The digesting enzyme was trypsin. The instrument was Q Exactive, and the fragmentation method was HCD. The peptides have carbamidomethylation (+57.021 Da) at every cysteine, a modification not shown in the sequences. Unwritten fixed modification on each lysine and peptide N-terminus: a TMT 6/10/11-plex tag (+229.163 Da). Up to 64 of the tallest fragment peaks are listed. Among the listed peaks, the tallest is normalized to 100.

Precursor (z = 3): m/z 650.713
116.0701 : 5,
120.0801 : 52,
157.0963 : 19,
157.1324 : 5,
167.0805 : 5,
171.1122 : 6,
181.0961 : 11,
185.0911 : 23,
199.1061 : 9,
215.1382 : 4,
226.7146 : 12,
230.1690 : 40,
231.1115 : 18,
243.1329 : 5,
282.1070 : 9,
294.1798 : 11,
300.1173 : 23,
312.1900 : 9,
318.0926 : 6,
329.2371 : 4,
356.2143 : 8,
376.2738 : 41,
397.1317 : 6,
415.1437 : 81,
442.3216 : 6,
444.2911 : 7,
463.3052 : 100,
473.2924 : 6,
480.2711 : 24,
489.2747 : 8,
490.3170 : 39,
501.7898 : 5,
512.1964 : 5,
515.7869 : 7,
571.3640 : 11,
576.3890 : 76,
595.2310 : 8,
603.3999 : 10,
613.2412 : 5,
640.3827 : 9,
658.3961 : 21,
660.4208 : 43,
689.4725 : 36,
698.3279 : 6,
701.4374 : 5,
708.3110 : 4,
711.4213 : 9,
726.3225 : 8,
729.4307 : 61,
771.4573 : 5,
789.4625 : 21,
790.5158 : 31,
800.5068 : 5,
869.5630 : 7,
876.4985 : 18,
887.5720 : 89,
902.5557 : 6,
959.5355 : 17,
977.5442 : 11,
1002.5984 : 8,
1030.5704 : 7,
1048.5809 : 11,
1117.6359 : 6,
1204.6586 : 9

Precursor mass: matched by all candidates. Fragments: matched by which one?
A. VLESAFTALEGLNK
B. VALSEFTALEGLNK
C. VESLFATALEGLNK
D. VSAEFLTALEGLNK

A, sequence VLESAFTALEGLNK.

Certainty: 99%
Peaks accounted for: y1 = 376.27 | y2 = 490.32 | y3 = 603.40 | y4 = 660.42 | y5 = 789.46 | b1 = 329.24 | b2 = 442.32 | b3 = 571.36 | b4 = 658.40 | b5 = 729.43 | b6 = 876.50 | b7 = 977.54 | b8 = 1048.58 | y2-NH3 = 473.29 | y5-H2O = 771.46 | b4-H2O = 640.38 | b5-H2O = 711.42 | b7-H2O = 959.54 | b8-H2O = 1030.57 | a5 = 701.44 | immonium F = 120.08 | tag ion = 230.17